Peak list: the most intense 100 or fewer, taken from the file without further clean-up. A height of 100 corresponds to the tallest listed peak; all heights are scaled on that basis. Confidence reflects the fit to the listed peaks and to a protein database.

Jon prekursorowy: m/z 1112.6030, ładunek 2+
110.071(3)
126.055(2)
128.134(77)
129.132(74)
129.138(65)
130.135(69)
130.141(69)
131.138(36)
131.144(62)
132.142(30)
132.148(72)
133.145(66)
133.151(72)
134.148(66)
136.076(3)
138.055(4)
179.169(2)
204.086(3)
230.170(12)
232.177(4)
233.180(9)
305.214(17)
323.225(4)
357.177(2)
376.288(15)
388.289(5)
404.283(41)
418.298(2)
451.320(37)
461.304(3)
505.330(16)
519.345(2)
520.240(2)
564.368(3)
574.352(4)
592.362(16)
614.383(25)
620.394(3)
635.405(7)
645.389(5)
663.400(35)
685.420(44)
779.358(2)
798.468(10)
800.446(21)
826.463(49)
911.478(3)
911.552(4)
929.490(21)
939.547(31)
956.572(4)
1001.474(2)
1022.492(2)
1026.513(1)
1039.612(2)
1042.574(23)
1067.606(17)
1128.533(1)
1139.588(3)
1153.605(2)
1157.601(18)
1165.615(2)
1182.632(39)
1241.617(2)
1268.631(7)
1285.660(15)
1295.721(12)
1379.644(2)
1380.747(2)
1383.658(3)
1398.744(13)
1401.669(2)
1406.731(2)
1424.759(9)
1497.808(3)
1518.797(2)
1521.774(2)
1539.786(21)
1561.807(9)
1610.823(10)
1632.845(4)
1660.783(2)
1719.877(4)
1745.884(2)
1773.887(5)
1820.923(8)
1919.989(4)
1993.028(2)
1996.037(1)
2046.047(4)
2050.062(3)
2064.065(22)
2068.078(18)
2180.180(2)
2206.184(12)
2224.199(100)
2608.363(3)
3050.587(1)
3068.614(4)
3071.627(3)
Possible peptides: {"(tmtpro)-VTSAYLQDIEDAYK(tmtpro)": "99%"}
Modifications: a TMTpro tag on the N-terminus and a TMTpro tag on K14
Calculated monoisotopic mass: 2223.1920 Da
Error: -0.3 ppm
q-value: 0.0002
Neutral mass: 2223.191 Da
Order taken from the database: none
Peak labels: y1 451.320; y2 614.383; y3 685.420; y4 800.446; y5 929.490; y6 1042.574; y7 1157.601; y8 1285.660; y9 1398.744; y10 1561.807; y11 1632.845; y12 1719.877; y13 1820.923; b1 404.283; b2 505.330; b3 592.362; b4 663.400; b5 826.463; b6 939.547; b7 1067.606; b8 1182.632; b9 1295.721; b10 1424.759; b11 1539.786; b12 1610.823; b13 1773.887; y5-H2O 911.478; y7-H2O 1139.588; y8-NH3 1268.631; b3-H2O 574.352; b4-H2O 645.389; b8-NH3 1165.615; b11-H2O 1521.774; a1 376.288; a3 564.368; a4 635.405; a5 798.468; a6 911.552; a7 1039.612; a13 1745.884; precursor 2224.199; internal LQD 357.177; internal YLQD 520.240; immonium Y 136.076; tag ion 305.214; reporter 128.134; reporter 129.132; reporter 129.138; reporter 130.135; reporter 130.141; reporter 131.138; reporter 131.144; reporter 132.142; reporter 132.148; reporter 133.145; reporter 133.151; reporter 134.148

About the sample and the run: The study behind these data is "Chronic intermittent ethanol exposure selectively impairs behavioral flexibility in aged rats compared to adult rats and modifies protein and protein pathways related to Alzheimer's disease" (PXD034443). The biological material was derived from Rattus norvegicus. Sample details: material: hippocampus; time: aged (70 weeks old at start); tmt mix: ethanol gavage and water gavage rats; fraction: 24. The protein sample was treated with trypsin for digestion. The experiment used Q Exactive HF as its mass spectrometer.